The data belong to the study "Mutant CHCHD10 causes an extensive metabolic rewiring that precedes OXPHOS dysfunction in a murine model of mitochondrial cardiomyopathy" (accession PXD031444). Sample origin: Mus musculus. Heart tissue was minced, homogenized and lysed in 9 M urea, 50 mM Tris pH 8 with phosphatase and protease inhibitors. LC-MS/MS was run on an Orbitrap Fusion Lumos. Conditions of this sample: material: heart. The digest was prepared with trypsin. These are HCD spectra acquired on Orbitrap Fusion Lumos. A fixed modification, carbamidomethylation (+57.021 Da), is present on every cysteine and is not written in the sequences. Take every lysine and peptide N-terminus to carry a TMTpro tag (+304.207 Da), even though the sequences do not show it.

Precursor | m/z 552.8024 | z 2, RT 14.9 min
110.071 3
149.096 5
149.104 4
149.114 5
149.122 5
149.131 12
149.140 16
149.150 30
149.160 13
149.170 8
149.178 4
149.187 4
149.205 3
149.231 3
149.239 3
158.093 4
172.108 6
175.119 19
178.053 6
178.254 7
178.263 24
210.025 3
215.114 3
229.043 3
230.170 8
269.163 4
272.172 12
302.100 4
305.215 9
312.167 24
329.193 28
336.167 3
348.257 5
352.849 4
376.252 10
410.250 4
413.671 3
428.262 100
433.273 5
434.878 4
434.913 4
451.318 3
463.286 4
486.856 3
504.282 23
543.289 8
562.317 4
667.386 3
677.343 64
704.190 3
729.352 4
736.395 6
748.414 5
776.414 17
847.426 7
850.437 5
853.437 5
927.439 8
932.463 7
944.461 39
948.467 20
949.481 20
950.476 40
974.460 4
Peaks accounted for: 428.262: y_4+; 677.343: b_4+; 329.193: y_3+; 312.167: y_3-NH3+; 175.119: y_1+; 776.414: b_5+; 376.252: b_1+; 305.215: cleaved tag; 543.289: y_5+; 348.257: a_1+; 433.273: b_2+; 748.414: a_5+; 158.093: y_1-NH3+; 410.250: y_4-H2O+; 302.100: int(GED); 562.317: b_3+; 729.352: y_7+; 215.114: y_2-NH3+
Top candidate: AGEDVPGR 0.99
Modified residues: only the fixed ones; Chemical formula: C40[13C]7H78N12[15N]2O16; Bonds covered: 6 of 7; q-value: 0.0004; Protein's organism: Mus musculus; Neutral mass: 1103.590 Da; Order not shown by the fragments: P6-G7